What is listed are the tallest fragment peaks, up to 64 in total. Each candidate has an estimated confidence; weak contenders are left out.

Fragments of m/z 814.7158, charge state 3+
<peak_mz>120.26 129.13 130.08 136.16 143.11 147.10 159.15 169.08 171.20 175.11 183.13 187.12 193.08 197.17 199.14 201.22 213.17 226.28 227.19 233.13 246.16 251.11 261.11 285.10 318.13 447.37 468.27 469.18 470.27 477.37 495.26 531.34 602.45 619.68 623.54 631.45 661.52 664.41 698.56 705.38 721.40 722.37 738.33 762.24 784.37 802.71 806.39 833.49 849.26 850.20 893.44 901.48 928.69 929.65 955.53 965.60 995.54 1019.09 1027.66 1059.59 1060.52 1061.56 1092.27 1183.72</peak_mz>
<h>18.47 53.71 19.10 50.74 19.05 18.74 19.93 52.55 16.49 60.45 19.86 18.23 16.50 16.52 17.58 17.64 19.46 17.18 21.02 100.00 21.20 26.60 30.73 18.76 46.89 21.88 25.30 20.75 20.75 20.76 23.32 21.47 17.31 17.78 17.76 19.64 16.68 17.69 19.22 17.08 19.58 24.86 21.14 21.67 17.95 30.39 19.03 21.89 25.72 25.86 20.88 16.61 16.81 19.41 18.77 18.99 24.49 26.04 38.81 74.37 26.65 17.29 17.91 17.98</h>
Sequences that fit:
- M[Oxidation]IGAPIFHVNGDDPEAC[Carbamidomethyl]AWVAR	almost certain, 99%
PTMs: oxidation on M1 and carbamidomethylation on C17
Matched intensity: 33%
Cleavages seen: 10 of 21
Protein: Multifunctional 2-oxoglutarate metabolism enzyme (kgd, A0R2B1)
Location: 701-722
Species: Mycolicibacterium smegmatis
Identified fragments: 159.15 imm. W, 175.11 y1, 233.13 a2, 246.16 y2, 261.11 b2, 318.13 b3, 468.27 b5-H2O, 531.34 y4, 602.45 y5, 762.24 y6, 833.49 y7, 1027.66 y18^2, 1059.59 y9, 1060.52 y9 M+1

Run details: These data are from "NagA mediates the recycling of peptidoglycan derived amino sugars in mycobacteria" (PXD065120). Organism(s): Mycolicibacterium smegmatis. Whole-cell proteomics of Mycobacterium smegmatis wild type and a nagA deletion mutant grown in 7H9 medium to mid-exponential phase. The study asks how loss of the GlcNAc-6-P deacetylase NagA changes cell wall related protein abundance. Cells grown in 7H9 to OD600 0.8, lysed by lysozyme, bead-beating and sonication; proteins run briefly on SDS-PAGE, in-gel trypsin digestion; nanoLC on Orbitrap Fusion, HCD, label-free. Experimental condition: material: whole cells; medium: Middlebrook 7H9; time: mid-exponential phase (OD600 0.8); genotype: wild type. Cleaved with trypsin. Source instrument: Orbitrap Fusion. Fragment m/z values are accurate only to about 0.5.